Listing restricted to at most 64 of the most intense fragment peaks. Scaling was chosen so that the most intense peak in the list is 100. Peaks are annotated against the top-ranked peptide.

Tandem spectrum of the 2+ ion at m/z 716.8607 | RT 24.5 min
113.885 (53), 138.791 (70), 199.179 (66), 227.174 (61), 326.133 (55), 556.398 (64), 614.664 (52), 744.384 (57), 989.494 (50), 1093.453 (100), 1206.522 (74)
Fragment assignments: 199.179 [a2]; 227.174 [b2]; 1093.453 [y10]; 1206.522 [y11]
Peptide: LIIGGDEESGTWR
Confidence in the match: 60%
Observed mass: 1431.707 Da

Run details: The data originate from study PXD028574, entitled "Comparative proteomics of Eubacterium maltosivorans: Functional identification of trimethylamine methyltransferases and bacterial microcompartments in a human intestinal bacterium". The sample is from Eubacterium maltosivorans. The proteins underwent trypsin digestion. Instrument and fragmentation method: Orbitrap Exploris 480, HCD.